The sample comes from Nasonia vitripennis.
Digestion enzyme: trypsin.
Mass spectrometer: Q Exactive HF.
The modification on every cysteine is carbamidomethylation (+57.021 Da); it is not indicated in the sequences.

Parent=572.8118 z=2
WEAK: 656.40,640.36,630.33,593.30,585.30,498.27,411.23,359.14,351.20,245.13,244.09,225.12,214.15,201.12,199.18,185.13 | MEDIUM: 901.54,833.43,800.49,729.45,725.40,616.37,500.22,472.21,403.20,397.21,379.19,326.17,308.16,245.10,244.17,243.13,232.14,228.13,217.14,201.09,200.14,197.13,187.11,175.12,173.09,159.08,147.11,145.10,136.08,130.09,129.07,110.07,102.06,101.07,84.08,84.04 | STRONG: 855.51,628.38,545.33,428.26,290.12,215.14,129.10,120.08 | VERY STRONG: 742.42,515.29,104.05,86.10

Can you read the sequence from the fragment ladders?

The precursor ion (m/z 572.8118, charge 2+) has a neutral mass of 1143.609 Da.

y ions, from the C-terminus, starting at water plus a proton (19.018):
y1 175.12: +156.10 = R
y2 232.14: +57.02 = G
y4 428.26: +196.12 = maybe P + V; order not shown
y5 515.29: +87.03 = S
y6 628.38: +113.09 = L/I
y7 742.42: +114.04 = N
y8 855.51: +113.09 = L/I
Last y -> MH+ (whole peptide): 289.11 = residues left unassigned

b series, reading in from the N-terminus, initial value a proton (1.007):
b2 159.08: +158.07 = maybe A + S, or G + T; order not shown
b3 290.12: +131.04 = M
b4 403.20: +113.08 = L/I
b6 630.33: +227.13 = maybe A + R, or L/I + N, or Q + V; order not shown

Combined: [158.07 Da]MLNLS[196.12 Da]GR. These steps give only the mass of each gap. Leu and Ile weigh the same, so both are written L.

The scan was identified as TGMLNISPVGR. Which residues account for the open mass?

Gap 158.07 -> TG (158.069)
Gap 196.12 -> PV (196.121)
Peptide mass: 1143.607 Da (calculated).

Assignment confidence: 99%
Fragment annotation: 515.29 (y_5); 742.42 (y_7); 104.05 (immonium M); 86.10 (immonium L/I); 290.12 (b_3); 628.38 (y_6); 855.51 (y_8); 428.26 (y_4); 159.08 (b_2); 228.13 (int(LN)); 500.22 (b_5-NH3); 175.12 (y_1); 197.13 (int(PV)); 217.14 (int(ML-CO)); 232.14 (y_2); 725.40 (y_7-NH3); 200.14 (int(LN-CO)); 403.20 (b_4); 201.12 (int(IS)); 630.33 (b_6); 245.13 (int(ML)); 411.23 (y_4-NH3); 498.27 (y_5-NH3)
Likely co-fragmented peptide: EITALAPSTIK, 2+, precursor 572.34. Ions: 147.11 (y_1); 243.13 (b_2); 545.33 (y_5); 616.37 (y_6); 729.45 (y_7); 800.49 (y_8); 901.54 (y_9)